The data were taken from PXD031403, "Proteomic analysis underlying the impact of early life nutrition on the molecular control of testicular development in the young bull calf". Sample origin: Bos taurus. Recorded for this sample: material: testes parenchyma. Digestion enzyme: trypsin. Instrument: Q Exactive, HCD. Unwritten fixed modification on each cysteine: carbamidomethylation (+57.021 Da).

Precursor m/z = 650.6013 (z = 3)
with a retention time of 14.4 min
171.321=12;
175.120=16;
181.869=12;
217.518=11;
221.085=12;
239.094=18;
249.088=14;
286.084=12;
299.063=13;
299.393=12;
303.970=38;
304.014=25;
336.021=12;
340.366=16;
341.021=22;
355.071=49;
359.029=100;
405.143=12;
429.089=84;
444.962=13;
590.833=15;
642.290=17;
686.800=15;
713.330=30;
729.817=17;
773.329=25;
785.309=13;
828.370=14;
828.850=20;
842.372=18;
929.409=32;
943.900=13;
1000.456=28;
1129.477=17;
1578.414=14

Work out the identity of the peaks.
175.120 y1, 642.290 y5, 713.330 y6, 842.372 y7, 929.409 y8, 1000.456 y9, 1129.477 y10, 729.817 y14++, 773.329 y15++, 405.143 b3, 828.370 y16-H2O++, 828.850 y16-NH3++, 249.088 a2

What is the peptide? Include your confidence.
M[+15.9949]EQSSGGQEASEANSHER [99%]

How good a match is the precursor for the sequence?
Taking 650.6012 as the calculated m/z, the error equals +0.2 ppm.

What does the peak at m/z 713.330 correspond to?
m/z 713.330 = y6; the last 6 residues (ANSHER), charge 1+.

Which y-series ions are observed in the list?
y1, y5, y6, y7, y8, y9, y10, y14 and y15.